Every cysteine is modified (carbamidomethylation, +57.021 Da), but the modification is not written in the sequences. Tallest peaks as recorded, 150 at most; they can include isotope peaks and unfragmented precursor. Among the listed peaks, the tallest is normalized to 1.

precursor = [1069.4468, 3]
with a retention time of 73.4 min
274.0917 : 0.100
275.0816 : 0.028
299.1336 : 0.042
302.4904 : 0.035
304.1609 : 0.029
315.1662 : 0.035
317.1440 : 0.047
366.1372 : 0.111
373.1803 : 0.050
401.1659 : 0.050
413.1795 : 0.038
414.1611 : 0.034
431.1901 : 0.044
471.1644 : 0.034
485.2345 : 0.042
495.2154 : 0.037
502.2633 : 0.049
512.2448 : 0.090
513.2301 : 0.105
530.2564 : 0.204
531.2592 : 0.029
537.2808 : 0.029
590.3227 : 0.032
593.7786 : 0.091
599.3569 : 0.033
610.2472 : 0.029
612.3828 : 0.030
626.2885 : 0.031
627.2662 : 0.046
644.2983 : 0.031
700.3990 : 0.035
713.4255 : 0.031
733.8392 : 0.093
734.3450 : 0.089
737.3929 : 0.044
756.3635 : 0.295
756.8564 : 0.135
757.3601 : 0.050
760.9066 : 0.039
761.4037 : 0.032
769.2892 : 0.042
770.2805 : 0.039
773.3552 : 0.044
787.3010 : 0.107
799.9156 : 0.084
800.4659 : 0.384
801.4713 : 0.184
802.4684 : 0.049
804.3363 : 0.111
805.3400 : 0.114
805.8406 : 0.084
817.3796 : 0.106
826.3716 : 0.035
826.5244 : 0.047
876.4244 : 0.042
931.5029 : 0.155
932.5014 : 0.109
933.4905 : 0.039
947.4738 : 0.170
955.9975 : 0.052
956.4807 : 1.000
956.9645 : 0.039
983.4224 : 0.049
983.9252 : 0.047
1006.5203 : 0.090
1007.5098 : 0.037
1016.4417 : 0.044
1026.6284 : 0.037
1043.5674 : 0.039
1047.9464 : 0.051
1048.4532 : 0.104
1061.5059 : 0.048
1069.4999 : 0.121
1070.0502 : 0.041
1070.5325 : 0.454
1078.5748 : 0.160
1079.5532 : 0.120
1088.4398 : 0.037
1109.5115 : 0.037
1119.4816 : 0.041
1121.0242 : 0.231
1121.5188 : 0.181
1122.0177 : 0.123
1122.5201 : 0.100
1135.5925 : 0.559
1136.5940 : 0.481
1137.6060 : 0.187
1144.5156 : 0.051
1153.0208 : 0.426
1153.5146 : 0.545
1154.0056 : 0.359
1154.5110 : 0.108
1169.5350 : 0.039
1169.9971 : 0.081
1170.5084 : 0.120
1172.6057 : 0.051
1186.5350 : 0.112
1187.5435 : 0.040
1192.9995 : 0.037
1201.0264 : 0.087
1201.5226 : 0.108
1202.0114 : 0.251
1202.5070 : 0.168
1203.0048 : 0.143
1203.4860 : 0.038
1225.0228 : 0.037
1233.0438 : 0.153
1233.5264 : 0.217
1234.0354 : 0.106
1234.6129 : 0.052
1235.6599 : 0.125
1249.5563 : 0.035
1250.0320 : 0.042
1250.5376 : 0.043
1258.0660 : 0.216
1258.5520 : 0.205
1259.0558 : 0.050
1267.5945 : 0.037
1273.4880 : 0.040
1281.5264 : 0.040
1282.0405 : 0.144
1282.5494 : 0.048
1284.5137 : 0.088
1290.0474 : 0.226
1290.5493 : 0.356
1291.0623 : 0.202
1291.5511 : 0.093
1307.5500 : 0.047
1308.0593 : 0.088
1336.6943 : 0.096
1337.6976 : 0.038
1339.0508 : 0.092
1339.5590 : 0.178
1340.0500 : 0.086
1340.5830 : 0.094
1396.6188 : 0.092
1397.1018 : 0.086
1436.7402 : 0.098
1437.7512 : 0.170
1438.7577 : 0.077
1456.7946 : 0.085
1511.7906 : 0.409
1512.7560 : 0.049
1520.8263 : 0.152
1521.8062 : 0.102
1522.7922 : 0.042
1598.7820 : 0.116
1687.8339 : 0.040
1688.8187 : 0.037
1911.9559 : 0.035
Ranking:
* TNTNVNCPIECFM(ox)PLDVQADREDS(ph)RE (prob. 0.85)
* something else (prob. 0.15)
Formula: C126H201N38O52PS3
Theoretical neutral mass: 3205.3152 Da
Intensity explained: 34%
Cleavages seen: 9 of 25
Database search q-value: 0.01
Protein: Fibronectin (FN1, P02751)
Location: 2452-2477
Stretches of unproven order: T1-T3, P8-M13, P14-D16, V17-D23, R25-E26
Assignments: 299.1336 b3-18, 304.1609 y2, 315.1662 TNV internal, 317.1440 b3, 373.1803 y3-98, 413.1795 b4-18, 414.1611 b4-17, 431.1901 b4, 471.1644 y3, 502.2633 a5, 512.2448 b5-18, 513.2301 b5-17, 530.2564 b5, 531.2592 b5+i, 593.7786 y10-98(2+), 626.2885 b6-18, 627.2662 b6-17, 644.2983 b6, 756.3635 y13-98(2+), 773.3552 y6-98, 787.3010 b7-17, 804.3363 b7, 805.3400 y13(2+), 805.8406 y13(2+)+i, 983.4224 y16-98(2+), 983.9252 y16-98(2+)+i, 1047.9464 y17-98(2+), 1048.4532 y17-98(2+)+i, 1088.4398 y17-17(2+), 1153.0208 y19-98(2+), 1153.5146 y19-98(2+)+i, 1186.5350 y10-98, 1187.5435 y10-98+i, 1192.9995 y19-18(2+), 1202.0114 y19(2+), 1202.5070 y19(2+)+i, 1203.0048 y19(2+)+2i, 1233.0438 y20-98(2+), 1250.0320 y20-64(2+), 1250.5376 y20-64(2+)+i, 1273.4880 y20-17(2+), 1282.0405 y20(2+), 1282.5494 y20(2+)+i, 1284.5137 y10, 1290.0474 y21-98(2+), 1290.5493 y21-98(2+)+i, 1291.0623 y21-98(2+)+2i, 1339.0508 y21(2+), 1339.5590 y21(2+)+i, 1340.0500 y21(2+)+2i, 1396.6188 y23-98(2+)

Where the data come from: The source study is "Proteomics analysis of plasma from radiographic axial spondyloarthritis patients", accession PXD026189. The sample is from Homo sapiens. Plasma depleted of six abundant proteins (Hu6 affinity cartridge), short SDS-PAGE migration, single band excised, trypsin digestion, label-free LC-MS/MS on Q Exactive HF. Sample details: material: depleted plasma; time: baseline; treatment: none (pre-treatment); clinical group: axial spondyloarthritis, responder. The digestion used trypsin. Mass spectrometer used: Q Exactive HF.